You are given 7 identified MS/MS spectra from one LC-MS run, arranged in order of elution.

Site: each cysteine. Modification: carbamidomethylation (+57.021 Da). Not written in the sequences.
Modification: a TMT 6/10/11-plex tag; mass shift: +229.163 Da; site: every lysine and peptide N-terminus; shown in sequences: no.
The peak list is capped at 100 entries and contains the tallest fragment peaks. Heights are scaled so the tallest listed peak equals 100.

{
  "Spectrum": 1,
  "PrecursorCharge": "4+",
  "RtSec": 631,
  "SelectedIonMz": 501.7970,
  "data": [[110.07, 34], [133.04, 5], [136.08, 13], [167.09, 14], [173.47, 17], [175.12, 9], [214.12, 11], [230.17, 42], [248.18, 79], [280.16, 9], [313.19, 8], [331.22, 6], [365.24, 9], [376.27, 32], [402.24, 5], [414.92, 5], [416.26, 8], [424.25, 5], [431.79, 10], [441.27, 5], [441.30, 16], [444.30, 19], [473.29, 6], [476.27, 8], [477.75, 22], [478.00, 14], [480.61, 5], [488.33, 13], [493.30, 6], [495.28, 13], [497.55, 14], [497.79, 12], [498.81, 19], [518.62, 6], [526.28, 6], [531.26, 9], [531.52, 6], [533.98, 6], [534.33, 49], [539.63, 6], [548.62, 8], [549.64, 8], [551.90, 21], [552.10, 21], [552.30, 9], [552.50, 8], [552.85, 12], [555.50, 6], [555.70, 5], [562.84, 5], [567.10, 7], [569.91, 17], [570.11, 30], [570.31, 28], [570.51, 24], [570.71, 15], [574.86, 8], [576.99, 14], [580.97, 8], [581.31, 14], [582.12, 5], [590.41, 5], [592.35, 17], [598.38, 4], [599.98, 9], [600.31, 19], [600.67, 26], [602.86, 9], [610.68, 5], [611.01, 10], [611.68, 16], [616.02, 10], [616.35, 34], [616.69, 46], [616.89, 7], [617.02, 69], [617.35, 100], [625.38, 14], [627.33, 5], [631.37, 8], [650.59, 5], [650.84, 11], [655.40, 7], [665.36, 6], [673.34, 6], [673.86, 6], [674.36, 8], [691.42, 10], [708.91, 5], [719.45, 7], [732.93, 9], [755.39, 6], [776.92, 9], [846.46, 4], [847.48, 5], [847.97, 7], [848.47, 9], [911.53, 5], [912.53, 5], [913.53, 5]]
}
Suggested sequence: EREQQELEKK
How sure: 0.90
Ion assignments: intact tag 230.17 | a1 331.22 | y1 376.27 | y3(2+) 431.79 | y4(2+) 488.33 | y5(2+) 552.85 | y6(2+) 616.89 | b3-NH3 627.33 | b4-NH3 755.39

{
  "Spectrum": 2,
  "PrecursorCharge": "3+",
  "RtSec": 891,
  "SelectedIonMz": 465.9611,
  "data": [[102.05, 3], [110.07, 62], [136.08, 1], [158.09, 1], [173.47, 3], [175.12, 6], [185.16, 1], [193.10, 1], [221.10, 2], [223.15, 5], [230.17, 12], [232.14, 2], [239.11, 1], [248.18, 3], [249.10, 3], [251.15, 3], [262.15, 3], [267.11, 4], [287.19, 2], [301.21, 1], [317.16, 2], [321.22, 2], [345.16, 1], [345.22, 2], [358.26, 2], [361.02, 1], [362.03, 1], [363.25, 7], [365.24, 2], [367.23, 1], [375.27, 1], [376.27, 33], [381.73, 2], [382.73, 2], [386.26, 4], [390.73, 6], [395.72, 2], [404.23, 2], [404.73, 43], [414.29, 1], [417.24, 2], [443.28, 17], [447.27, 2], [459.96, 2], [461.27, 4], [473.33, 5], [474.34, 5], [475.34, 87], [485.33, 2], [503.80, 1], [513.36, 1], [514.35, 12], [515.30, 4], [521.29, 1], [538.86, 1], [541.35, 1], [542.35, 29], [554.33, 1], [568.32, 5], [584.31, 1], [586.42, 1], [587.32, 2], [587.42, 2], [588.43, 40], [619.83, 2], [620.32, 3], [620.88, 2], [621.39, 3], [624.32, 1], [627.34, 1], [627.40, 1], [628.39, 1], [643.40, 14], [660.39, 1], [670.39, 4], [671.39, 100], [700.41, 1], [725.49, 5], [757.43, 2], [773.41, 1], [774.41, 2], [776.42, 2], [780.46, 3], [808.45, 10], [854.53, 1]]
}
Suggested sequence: GVGVEHIVK
How sure: 0.99
Ion assignments: imm. E 102.05 | imm. H 110.07 | int(HI-CO) 223.15 | intact tag 230.17 | int(EH-CO) 239.11 | int(EH-H2O) 249.10 | int(HI) 251.15 | int(EH) 267.11 | b1 287.19 | a2 358.26 | y4(2+) 363.25 | y1 376.27 | b2 386.26 | b6-H2O(2+) 395.72 | b6(2+) 404.73 | b3 443.28 | prec-H2O(3+) 459.96 | b7(2+) 461.27 | y2 475.34 | a4 514.35 | b4 542.35 | y3 588.43 | a5 643.40 | b5 671.39 | y4 725.49 | a6 780.46 | b6 808.45 | y5 854.53

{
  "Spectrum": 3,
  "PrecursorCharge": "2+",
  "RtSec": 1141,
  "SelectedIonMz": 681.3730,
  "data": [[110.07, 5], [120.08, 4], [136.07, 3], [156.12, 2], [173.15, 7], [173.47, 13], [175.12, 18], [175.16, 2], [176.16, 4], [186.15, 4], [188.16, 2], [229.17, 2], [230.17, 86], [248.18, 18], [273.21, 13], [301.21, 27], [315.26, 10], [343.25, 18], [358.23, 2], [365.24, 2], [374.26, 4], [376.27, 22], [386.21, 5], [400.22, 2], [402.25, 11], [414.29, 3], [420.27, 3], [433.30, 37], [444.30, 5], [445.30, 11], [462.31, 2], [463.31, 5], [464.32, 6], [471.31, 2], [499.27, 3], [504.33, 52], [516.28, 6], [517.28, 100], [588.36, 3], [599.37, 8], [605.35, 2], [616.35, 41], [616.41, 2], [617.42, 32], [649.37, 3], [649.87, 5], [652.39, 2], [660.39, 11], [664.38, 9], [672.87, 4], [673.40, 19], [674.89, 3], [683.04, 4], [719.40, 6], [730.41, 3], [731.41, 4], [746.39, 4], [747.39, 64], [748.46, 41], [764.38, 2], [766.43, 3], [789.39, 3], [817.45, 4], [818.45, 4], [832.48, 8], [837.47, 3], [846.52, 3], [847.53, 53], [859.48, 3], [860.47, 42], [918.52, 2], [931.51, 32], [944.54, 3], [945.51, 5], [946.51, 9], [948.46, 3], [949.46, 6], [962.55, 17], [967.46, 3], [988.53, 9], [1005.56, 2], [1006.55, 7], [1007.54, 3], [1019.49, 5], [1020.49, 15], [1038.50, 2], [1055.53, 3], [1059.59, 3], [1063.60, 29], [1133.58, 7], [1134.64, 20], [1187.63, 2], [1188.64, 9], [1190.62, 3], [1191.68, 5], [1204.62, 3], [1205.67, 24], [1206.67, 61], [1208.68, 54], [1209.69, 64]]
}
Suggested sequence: LAGQMSQLER
How sure: 0.90
Ion assignments: y1 175.12 | intact tag 230.17 | a1 315.26 | b1 343.25 | y3-NH3 400.22 | b2 414.29 | b3 471.31 | b4 599.37 | prec-NH3(2+) 672.87 | b5 730.41 | b6 817.45 | b7 945.51 | y8 948.46 | y9 1019.49 | b9 1187.63

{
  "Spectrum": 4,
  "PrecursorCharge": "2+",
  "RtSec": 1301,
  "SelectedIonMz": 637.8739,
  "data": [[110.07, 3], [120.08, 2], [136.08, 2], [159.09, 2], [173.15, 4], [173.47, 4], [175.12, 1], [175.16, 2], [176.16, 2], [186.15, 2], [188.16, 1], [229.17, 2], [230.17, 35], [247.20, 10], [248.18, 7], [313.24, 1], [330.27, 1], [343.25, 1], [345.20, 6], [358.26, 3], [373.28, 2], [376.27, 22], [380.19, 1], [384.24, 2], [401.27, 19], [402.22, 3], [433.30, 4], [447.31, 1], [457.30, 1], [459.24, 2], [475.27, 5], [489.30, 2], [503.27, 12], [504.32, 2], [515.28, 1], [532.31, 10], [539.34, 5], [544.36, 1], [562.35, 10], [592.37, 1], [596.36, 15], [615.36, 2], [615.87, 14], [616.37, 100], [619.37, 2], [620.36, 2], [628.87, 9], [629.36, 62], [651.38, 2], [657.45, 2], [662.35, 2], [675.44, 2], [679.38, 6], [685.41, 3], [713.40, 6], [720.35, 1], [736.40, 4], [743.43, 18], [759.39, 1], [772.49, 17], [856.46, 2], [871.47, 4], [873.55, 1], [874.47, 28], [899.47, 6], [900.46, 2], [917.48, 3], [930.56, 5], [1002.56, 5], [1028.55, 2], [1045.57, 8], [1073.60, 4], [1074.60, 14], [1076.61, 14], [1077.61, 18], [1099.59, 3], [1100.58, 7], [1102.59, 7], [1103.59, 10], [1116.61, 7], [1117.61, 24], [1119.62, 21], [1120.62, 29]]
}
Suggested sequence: DGTPIWK
How sure: 0.90
Ion assignments: imm. W 159.09 | intact tag 230.17 | b1 345.20 | y1-H2O 358.26 | y1 376.27 | b2 402.22 | a3 475.27 | b3 503.27 | y2 562.35 | prec-H2O(2+) 628.87 | y3 675.44 | a5 685.41 | b5 713.40 | y4 772.49 | y6 930.56

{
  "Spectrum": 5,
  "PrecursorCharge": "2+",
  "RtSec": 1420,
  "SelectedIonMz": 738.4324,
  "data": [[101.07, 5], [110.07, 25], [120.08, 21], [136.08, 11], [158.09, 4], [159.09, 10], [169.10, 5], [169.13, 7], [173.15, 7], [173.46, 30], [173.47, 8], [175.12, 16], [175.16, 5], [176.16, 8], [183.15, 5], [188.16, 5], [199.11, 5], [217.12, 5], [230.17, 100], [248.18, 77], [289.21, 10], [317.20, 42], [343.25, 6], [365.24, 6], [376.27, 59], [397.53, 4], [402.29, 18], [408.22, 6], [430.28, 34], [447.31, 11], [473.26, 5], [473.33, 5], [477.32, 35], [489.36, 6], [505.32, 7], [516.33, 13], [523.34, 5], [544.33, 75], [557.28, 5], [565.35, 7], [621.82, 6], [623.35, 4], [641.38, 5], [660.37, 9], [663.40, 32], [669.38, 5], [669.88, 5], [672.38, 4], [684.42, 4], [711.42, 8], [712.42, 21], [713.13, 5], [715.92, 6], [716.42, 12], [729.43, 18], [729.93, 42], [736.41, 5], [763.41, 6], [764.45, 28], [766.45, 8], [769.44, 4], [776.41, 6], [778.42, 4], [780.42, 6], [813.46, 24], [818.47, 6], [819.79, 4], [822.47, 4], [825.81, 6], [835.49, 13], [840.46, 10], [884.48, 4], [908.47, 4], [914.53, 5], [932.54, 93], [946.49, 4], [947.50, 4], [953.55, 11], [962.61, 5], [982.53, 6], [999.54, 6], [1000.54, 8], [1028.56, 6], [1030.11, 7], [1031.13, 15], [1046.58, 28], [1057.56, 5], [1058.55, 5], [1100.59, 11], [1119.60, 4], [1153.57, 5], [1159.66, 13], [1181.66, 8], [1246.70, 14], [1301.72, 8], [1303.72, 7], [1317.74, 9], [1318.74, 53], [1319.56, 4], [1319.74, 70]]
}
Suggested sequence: SINPATWTK
How sure: 0.99
Ion assignments: imm. W 159.09 | int(PA) 169.10 | intact tag 230.17 | a1 289.21 | b1 317.20 | y1 376.27 | a2 402.29 | b2 430.28 | y2 477.32 | a3 516.33 | b3 544.33 | b4 641.38 | y3 663.40 | a5 684.42 | b5 712.42 | prec-H2O(2+) 729.43 | prec-NH3(2+) 729.93 | y4 764.45 | b6 813.46 | y5 835.49 | y6-H2O 914.53 | y6 932.54 | b7 999.54 | y7-H2O 1028.56 | y7 1046.58 | b8 1100.59 | y8 1159.66

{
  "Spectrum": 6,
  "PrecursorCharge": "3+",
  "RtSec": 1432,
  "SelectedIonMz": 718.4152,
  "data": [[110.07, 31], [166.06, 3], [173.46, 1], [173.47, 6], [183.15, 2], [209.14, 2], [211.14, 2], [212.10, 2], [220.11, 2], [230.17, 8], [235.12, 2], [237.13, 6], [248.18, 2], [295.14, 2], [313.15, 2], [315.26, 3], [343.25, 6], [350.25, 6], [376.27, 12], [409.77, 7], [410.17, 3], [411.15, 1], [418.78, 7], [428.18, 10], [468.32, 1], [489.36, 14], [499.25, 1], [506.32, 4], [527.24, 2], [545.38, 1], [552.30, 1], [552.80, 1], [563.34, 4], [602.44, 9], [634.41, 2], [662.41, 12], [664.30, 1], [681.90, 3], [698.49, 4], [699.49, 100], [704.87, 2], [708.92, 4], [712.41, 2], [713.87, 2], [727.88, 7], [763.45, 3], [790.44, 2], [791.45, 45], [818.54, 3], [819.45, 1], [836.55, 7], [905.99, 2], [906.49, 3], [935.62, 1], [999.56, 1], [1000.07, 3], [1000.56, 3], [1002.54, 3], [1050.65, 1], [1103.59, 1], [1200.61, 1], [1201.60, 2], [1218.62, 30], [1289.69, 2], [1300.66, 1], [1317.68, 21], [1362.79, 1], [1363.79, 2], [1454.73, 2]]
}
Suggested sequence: IYGVEPNTDVHPLLK
How sure: 0.99
Ion assignments: imm. H 110.07 | int(PL-CO) 183.15 | int(VH-CO) 209.14 | int(PL) 211.14 | int(PN) 212.10 | intact tag 230.17 | int(HP) 235.12 | int(VH) 237.13 | int(PNT-H2O) 295.14 | int(PNT) 313.15 | a1 315.26 | b1 343.25 | y4(2+) 350.25 | y1 376.27 | y5(2+) 418.78 | int(PNTD) 428.18 | y6(2+) 468.32 | y2 489.36 | b2 506.32 | int(PNTDV) 527.24 | b3 563.34 | y3 602.44 | a4 634.41 | b4 662.41 | int(PNTDVH) 664.30 | y10(2+) 681.90 | y4 699.49 | prec-H2O(3+) 712.41 | b11(2+) 727.88 | a5 763.45 | b5 791.45 | y5 836.55 | y14(2+) 905.99 | y14(2+) 13C 906.49 | y6 935.62 | b7 1002.54 | y7 1050.65 | b8 1103.59 | b9-H2O 1200.61 | b9-NH3 1201.60 | b9 1218.62 | a10 1289.69 | b10-NH3 1300.66 | b10 1317.68 | y10 1362.79 | y10 13C 1363.79 | b11 1454.73

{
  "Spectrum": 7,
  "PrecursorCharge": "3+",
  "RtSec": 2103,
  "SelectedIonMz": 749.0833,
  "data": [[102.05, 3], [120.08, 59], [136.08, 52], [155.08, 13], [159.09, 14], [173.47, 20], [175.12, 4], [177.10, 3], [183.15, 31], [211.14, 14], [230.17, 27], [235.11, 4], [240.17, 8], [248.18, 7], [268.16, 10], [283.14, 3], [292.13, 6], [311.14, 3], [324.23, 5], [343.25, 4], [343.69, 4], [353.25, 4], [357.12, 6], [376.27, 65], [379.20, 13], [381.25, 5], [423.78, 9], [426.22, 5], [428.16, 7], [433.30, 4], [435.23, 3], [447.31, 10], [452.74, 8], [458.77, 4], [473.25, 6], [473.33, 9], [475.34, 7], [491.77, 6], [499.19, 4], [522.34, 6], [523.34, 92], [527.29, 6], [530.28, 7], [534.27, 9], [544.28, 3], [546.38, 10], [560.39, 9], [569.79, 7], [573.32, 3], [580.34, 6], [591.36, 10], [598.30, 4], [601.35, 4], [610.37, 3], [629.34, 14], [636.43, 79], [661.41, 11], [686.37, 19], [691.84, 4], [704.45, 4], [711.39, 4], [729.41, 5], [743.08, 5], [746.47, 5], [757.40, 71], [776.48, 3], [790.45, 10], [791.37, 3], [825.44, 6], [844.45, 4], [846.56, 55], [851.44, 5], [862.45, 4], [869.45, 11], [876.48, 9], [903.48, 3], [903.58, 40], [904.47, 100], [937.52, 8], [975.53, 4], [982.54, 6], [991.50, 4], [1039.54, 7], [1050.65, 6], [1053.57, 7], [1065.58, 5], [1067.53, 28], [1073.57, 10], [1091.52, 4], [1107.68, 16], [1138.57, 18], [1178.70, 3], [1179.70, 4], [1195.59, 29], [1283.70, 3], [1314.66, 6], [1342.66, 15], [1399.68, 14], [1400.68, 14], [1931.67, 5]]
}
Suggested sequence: NEGVGAFYAGFGPILFK
How sure: 0.99
Ion assignments: imm. E 102.05 | imm. F 120.08 | imm. Y 136.08 | int(GP) 155.08 | int(PI-CO) 183.15 | int(PI) 211.14 | intact tag 230.17 | int(YA) 235.11 | int(GPI) 268.16 | int(FY-CO) 283.14 | int(YAG) 292.13 | int(FY) 311.14 | int(PIL) 324.23 | y1 376.27 | int(GPIL) 381.25 | y5(2+) 423.78 | b2 473.25 | y2 523.34 | b3 530.28 | a4 601.35 | b4 629.34 | y3 636.43 | b5 686.37 | a6 729.41 | prec-H2O(3+) 743.08 | b6 757.40 | y5 846.56 | a7 876.48 | y6 903.58 | b7 904.47 | a8 1039.54 | y7 1050.65 | b8 1067.53 | y8 1107.68 | b9 1138.57 | y9 1178.70 | y9 13C 1179.70 | b10 1195.59 | a11 1314.66 | b11 1342.66 | b12 1399.68 | b12 13C 1400.68

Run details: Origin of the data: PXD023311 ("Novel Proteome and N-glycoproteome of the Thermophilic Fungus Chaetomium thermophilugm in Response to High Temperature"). Sample source (organism): Thermochaetoides thermophila. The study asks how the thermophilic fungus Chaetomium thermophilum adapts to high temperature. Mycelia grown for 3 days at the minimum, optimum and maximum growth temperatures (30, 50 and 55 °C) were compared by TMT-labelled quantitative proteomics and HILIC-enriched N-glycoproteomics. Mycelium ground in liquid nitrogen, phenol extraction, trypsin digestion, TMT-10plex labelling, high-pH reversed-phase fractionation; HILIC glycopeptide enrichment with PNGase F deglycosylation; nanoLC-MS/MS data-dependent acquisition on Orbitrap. Sample conditions: strain: CGMCC 3.17990; material: mycelium; medium: CCM medium; time: 3 days growth; temperature: 30, 50 and 55 °C mixed in one TMT set; fraction: 7. Digest: trypsin. The fragmentation method was HCD, and the measurements were made on Q Exactive Plus.